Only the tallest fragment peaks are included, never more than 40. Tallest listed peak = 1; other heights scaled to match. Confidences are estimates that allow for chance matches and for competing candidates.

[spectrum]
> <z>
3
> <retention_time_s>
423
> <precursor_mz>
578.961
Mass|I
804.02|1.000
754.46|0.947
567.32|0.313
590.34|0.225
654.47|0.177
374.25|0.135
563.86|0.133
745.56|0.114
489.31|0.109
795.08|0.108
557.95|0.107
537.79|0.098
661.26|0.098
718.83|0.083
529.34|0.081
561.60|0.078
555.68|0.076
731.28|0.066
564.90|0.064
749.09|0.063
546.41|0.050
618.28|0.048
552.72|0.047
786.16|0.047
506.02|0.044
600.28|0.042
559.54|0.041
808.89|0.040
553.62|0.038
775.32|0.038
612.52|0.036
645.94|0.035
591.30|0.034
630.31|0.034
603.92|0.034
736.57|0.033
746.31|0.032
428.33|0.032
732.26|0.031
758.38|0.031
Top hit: KVAETTTS(fo)NNATDAKR
Chance of being right: 0.75
Competing matches: KVAETTT(fo)SNNATDAKR (0.10); other (0.15)
Protein match: Cystine ABC transporter, substrate binding protein (lp_3209, F9UTB5)
Taxon: Lactiplantibacillus plantarum
Neutral mass: 1733.861 Da
Peaks accounted for (top candidate):
y3	374.25
b4	428.33
y4	489.31
b5	529.34
b10^2+	537.79
y5	590.34
y5 isotope	591.30
y11^2+	603.92
b6	630.31
y12^2+	654.47
y6	661.26
y13^2+	718.83
y14-18^2+	745.56
y14^2+	754.46
y7-17	758.38
y7	775.32
y15-18^2+	795.08
y15^2+	804.02

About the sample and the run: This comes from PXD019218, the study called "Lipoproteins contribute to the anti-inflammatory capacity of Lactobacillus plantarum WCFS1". The biological source of the sample is Lactiplantibacillus plantarum WCFS1. Sample conditions: strain: WCFS1; material: culture supernatant proteins; medium: chemically defined medium; extract: TCA precipitation, SDS-PAGE gel slices; genotype: lgt deletion mutant; fraction: gel slice 5. Digestion of the proteins employed trypsin. Precursors were fragmented using CID; instrument: LTQ Orbitrap. Fragments were measured at unit resolution, so match them within 0.5 m/z.